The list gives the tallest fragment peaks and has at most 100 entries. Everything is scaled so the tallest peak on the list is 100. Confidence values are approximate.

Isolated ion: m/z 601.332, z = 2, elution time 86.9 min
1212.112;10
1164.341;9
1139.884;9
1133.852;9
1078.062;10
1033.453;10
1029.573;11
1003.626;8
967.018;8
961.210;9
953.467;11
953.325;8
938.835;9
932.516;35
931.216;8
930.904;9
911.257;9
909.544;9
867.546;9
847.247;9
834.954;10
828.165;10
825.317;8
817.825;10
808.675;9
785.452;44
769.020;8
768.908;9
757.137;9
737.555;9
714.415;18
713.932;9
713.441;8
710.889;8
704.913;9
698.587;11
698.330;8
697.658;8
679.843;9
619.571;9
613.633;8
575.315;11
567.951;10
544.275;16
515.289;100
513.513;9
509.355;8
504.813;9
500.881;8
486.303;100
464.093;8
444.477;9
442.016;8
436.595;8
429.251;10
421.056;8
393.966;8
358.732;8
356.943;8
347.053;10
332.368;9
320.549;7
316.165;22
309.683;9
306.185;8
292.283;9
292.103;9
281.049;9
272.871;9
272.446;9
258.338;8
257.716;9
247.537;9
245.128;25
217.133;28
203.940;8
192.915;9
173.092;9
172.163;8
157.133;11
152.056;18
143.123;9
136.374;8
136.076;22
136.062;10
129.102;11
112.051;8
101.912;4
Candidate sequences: {"ATPFALDPTIR": "confident, 99%"}
Chemical formula: C55H88N14O16
Share of listed intensity explained: 33%
Bonds covered: 5 of 10
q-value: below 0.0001
Measured neutral mass: 1200.649 Da
Residues the ladder does not order: A1-T2, L6-D7, P8-R11
Matched peaks: 173.092 (b2), 316.165 (internal-PFA), 429.251 (internal-PFAL), 486.303 (y4), 515.289 (y9 2+), 544.275 (internal-PFALD), 714.415 (y6), 785.452 (y7), 932.516 (y8), 1029.573 (y9)

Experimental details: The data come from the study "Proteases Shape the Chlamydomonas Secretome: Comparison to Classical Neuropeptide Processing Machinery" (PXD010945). Sample organism: Chlamydomonas reinhardtii. Conditions of this sample: material: soluble secretome of mating gametes; extract: SDS-PAGE gel slice, tryptic digest. Cleaved with trypsin. Instrument used: Orbitrap Fusion.